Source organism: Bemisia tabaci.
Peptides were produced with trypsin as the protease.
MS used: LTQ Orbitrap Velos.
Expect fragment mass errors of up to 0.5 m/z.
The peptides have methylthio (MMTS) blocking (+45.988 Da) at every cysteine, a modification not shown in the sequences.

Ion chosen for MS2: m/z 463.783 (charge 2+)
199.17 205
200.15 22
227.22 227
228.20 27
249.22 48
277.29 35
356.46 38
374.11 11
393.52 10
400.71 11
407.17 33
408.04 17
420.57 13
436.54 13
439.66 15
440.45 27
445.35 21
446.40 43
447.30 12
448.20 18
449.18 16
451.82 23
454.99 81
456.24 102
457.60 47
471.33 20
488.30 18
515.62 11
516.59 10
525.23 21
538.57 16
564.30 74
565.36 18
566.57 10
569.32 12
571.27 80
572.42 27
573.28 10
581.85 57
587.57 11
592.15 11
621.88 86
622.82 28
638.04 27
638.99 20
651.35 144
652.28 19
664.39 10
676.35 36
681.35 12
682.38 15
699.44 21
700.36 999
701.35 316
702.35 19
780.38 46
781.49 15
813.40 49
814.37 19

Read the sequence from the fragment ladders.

The 2+ precursor at m/z 463.783 corresponds to a neutral mass of 925.551 Da.

From a start of water plus a proton (19.018), the y ions read from the C-terminal end:
y? 456.24: +437.22 = a gap that this step does not resolve
y? 571.27: +115.03 = D
y? 700.36: +129.09 = E
y? 813.40: +113.04 = L/I
Whole peptide (MH+) minus the last y ion: 113.16 = L/I

Here is the b series, read from the N-terminus and starting from a proton (1.007):
b2 227.22: +226.21 = perhaps E + P, or L/I + L/I (order unknown)
b? 780.38: +553.16 = a gap that this step does not resolve
Subtract the last b ion from the whole peptide (MH+, less water): 128.17 = K/Q

Joining the ladders at b 780.38 and y 456.24: 309.05 = a gap that this step does not resolve

Partial sequence: LLED(309.05 Da)(K/Q). I and L are not distinguished.

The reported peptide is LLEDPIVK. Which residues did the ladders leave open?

PIV weighs 309.205, for the gap of 309.05.
Whole peptide: calculated 925.548 Da, measured 925.551.

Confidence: 99%
Fragment annotation:
  199.17 a2
  227.22 b2
  407.17 y7++
  454.99 precursor-H2O++
  456.24 y4
  571.27 y5
  572.42 y5 isotope
  700.36 y6
  701.35 y6 isotope
  780.38 b7
  781.49 b7 isotope
  813.40 y7
  814.37 y7 isotope